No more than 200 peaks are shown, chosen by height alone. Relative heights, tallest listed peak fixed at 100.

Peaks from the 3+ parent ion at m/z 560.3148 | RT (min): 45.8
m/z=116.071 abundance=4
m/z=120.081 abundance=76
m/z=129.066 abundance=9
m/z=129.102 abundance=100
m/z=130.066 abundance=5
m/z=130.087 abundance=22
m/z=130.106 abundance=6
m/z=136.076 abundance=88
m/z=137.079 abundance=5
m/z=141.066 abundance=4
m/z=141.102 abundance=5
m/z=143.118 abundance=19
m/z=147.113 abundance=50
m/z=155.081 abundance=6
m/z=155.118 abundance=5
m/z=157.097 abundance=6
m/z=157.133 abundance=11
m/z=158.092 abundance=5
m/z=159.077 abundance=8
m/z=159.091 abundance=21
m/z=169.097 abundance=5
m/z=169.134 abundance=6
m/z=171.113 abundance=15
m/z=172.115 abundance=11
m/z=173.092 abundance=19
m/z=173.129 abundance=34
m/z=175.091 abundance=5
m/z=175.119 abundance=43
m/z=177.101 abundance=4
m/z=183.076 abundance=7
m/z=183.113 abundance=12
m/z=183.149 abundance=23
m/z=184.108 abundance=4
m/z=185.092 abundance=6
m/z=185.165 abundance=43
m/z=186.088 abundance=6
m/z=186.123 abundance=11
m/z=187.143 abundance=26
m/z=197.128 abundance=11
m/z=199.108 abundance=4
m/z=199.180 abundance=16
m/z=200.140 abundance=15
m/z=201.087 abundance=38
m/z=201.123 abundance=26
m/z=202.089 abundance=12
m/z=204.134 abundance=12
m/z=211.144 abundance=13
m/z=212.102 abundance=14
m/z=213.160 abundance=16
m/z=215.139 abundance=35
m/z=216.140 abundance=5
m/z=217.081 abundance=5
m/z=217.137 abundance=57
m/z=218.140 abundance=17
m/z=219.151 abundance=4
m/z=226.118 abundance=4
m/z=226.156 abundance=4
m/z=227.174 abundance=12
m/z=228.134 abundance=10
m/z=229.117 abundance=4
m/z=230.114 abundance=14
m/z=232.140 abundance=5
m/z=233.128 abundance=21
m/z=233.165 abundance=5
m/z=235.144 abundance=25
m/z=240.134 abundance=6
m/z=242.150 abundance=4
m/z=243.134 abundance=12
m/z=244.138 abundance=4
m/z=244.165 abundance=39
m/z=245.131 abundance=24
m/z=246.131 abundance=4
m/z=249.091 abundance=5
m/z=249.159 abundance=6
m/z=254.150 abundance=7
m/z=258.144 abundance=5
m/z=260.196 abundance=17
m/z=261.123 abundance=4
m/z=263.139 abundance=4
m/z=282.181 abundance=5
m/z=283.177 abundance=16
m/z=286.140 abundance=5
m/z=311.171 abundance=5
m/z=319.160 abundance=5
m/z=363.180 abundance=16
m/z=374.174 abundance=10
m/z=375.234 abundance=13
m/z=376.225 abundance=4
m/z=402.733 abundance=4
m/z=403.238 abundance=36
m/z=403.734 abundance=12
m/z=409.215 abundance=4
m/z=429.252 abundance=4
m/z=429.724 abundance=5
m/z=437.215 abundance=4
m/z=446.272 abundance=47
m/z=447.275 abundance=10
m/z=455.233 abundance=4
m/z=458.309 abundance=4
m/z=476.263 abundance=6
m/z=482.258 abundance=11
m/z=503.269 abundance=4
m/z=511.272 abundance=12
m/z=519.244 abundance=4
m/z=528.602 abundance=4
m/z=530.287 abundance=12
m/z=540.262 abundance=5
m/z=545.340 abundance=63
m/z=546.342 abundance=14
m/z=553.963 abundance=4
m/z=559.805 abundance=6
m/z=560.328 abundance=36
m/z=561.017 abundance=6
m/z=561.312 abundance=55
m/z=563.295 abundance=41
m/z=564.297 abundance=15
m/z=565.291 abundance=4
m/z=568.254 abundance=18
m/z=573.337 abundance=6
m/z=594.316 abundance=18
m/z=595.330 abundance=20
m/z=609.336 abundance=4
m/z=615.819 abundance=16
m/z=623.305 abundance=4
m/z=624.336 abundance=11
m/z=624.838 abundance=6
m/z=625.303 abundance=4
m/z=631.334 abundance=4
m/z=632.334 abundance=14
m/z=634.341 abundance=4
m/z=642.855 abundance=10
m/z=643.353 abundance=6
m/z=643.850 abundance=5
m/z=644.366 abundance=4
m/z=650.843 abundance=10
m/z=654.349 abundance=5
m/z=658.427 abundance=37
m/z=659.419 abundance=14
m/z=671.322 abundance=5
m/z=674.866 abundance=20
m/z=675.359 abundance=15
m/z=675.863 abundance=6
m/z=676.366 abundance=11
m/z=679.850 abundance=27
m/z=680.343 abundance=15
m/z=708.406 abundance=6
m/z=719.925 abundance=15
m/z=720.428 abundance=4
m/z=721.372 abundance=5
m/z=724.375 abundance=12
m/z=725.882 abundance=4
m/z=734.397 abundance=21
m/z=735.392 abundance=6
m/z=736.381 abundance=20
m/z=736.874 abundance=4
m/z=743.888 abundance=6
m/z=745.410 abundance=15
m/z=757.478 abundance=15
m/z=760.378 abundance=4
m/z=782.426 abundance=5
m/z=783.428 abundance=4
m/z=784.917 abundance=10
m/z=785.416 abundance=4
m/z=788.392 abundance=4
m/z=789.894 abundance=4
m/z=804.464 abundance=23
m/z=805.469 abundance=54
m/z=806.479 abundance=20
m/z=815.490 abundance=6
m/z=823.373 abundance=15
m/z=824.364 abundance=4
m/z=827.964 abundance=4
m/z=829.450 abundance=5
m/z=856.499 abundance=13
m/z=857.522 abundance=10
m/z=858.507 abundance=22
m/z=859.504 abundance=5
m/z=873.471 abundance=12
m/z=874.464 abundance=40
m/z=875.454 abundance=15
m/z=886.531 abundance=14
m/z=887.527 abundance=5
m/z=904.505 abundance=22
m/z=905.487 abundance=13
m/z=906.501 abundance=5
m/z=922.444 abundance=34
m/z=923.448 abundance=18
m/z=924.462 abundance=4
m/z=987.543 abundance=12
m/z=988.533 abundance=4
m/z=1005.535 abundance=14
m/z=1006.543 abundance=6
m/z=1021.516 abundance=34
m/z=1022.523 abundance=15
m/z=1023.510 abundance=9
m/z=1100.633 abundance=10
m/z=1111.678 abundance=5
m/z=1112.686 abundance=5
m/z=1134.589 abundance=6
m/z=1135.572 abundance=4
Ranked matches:
1) MADLHPSAVVIVATVR (90%)
PTMs: none
Monoisotopic mass: 1677.9236 Da
Precursor mass error: -0.6 ppm
Explained intensity: 14%
Cleavages seen: 8 of 15
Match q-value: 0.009
Order not shown by the fragments: M1-H5, P6-A8, T14-V15
Peaks accounted for:
- y1-NH3, 158.09
- a2, 175.09
- y1, 175.12
- y3, 375.23
- y4, 446.27
- y4 isotope, 447.28
- a5, 540.26
- y5, 545.34
- y5 isotope, 546.34
- b5, 568.25
- y6, 658.43
- b8, 823.37
- b9, 922.44
- b9 isotope, 923.45
- b10, 1021.52
- b10 isotope, 1022.52
- y11, 1111.68
- y11 isotope, 1112.69
- b11, 1134.59

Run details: Proteins were digested with trypsin.